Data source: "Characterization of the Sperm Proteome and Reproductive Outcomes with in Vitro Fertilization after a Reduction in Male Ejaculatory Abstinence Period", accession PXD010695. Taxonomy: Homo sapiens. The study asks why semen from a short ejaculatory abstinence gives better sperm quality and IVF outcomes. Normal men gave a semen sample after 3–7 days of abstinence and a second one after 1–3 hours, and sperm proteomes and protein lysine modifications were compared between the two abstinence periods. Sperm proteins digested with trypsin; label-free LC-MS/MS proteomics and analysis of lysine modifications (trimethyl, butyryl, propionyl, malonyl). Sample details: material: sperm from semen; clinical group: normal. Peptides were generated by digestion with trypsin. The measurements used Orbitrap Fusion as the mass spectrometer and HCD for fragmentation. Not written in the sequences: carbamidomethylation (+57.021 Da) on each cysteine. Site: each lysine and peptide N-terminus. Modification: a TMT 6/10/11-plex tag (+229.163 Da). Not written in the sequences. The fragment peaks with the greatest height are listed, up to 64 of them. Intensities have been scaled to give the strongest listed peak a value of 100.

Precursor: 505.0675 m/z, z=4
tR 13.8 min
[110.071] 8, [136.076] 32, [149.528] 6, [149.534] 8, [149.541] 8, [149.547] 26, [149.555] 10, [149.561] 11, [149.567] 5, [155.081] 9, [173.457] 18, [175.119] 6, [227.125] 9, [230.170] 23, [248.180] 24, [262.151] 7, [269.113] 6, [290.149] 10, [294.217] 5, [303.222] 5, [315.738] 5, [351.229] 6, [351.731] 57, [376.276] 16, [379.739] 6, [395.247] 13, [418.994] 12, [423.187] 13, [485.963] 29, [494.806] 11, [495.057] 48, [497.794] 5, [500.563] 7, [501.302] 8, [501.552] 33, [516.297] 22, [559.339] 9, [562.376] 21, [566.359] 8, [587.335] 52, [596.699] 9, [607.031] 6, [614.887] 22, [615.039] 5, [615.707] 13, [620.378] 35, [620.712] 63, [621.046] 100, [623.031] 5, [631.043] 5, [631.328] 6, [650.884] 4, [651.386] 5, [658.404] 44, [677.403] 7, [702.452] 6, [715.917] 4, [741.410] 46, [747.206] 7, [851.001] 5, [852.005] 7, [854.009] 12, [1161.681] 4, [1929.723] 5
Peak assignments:
whole tag 230.170
b1++ 294.217
b2++ 351.731
y1+ 376.276
b3++ 395.247
b7+++ 485.963
precursor-H2O++++ 500.563
y3+ 562.376
y6++ 566.359
y7++ 614.887
y8++ 658.404
y4+ 677.403
b2+ 702.452
y9++ 715.917
Peptide call: KDSPPKN[Deamidated]SVK
Reliability: confident, 99%
Matched intensity: 25%
Protein: MICOS complex subunit MIC26 (APOO, Q9BUR5)
Protein positions: 27-36
Protein's organism: Homo sapiens
Residues whose order the peaks leave open: P5-K6, S8-V9